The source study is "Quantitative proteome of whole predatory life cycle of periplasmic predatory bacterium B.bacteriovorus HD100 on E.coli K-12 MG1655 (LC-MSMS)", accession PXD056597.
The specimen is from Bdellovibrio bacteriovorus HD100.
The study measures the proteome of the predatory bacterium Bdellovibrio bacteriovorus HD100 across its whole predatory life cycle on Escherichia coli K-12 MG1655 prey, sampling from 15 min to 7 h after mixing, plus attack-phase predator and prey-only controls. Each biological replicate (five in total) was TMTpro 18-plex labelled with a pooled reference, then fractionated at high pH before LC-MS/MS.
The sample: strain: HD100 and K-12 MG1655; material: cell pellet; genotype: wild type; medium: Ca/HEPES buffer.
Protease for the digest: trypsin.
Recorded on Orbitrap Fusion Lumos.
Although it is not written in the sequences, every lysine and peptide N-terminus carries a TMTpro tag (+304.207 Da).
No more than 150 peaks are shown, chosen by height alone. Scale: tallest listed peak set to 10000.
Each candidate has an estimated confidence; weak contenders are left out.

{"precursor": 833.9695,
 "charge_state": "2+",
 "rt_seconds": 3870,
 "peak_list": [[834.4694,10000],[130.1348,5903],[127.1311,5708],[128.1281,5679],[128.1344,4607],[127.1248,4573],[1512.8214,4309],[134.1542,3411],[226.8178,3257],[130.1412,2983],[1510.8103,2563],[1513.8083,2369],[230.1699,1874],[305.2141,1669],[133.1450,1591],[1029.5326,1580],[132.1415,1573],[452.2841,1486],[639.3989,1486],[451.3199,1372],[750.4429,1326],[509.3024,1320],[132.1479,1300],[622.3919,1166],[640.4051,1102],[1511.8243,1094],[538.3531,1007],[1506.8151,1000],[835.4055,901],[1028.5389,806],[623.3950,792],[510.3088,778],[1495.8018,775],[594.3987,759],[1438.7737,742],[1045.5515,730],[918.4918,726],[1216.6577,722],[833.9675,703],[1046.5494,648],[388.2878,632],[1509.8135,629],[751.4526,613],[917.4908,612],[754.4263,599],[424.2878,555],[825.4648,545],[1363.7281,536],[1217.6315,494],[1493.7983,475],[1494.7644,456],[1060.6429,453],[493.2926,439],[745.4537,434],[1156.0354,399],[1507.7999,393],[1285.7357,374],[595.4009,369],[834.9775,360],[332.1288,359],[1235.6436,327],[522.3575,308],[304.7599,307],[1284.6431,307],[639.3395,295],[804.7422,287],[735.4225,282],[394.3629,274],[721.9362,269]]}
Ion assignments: y_1 +K = 451.32, y_2 +S = 538.35, y_3 +T = 639.40, y_4 +D = 754.43, y_5 +Y = 917.49, y_6 +Q = 1045.55, b_1 +F = 452.28, b_2 +G = 509.30, b_3 +I = 622.39, b_4 +Q = 750.44, b_6 +YD = 1028.54, a_1 = 424.29, a_3 = 594.40, prec-NH3++ = 825.46, prec++ = 833.97, cleaved tag = 305.21, reporter = 127.12, reporter = 127.13, reporter = 128.13, reporter = 128.13, reporter = 130.13, reporter = 130.14, reporter = 132.14, reporter = 132.15, reporter = 133.15, reporter = 134.15, b_2 isotope = 510.31, a_3 isotope = 595.40, b_3 isotope = 623.40, y_3 isotope = 640.41, b_4 isotope = 751.45, y_6 isotope = 1046.55
Potential peptides: {"FGIQYDTSK": "firm"}
Mods: only the fixed ones
Matched intensity: 58%
Bonds covered: 8 of 8
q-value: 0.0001
Protein match: Putative secreted protein (Bd0993, Q6MP71)
Location: 219-227
Species: Bdellovibrio bacteriovorus
Measured neutral mass: 1665.924 Da